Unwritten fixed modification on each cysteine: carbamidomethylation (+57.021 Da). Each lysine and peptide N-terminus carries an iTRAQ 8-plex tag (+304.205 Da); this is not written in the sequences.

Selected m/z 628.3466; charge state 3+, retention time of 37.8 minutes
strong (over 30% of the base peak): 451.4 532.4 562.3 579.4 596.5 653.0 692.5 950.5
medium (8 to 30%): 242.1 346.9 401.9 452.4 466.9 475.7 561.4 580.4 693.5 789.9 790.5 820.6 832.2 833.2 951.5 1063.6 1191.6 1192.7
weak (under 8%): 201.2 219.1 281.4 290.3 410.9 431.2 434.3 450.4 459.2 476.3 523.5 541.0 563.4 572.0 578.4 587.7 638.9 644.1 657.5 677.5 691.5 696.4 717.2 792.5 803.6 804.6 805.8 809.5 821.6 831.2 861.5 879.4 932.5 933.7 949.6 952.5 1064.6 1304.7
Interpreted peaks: 451.4 (y1 +K), 579.4 (y2 +Q), 290.3 (y2(2+)), 692.5 (y3 +I), 346.9 (y3(2+)), 820.6 (y4 +Q), 410.9 (y4(2+)), 562.3 (b2 +EQ), 677.5 (b3 +D), 792.5 (b4 +D), 879.4 (b5 +S), 950.5 (b6 +A), 475.7 (b6(2+)), 1063.6 (b7 +L), 532.4 (b7(2+)), 1191.6 (b8 +Q), 596.5 (b8(2+)), 1304.7 (b9 +I), 653.0 (b9(2+)), 561.4 (y2-H2O), 803.6 (y4-NH3), 861.5 (b5-H2O), 431.2 (b5-H2O(2+)), 932.5 (b6-H2O), 466.9 (b6-H2O(2+)), 644.1 (b9-H2O(2+)), 452.4 (y1+i), 563.4 (b2+i), 580.4 (y2+i), 693.5 (y3+i), 804.6 (y4-NH3+i), 821.6 (y4+i), 951.5 (b6+i), 1064.6 (b7+i), 1192.7 (b8+i)
Putative peptide: EQDDSALQIQK 99%
Modifications: only the fixed ones; Molecular formula: C66[13C]14H135N21[15N]2O28; Monoisotopic mass: 1882.0257 Da; Mass error: -4.1 ppm; Matched intensity: 81%; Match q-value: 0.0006; Precursor neutral mass: 1882.018 Da; Order not shown by the fragments: E1-Q2

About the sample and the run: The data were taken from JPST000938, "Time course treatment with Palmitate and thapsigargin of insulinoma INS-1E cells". Source species: Rattus rattus. Proteolysis: trypsin. Run on LTQ Orbitrap Velos, fragmented with CID. The fragment scans are low resolution (about ±0.5 m/z).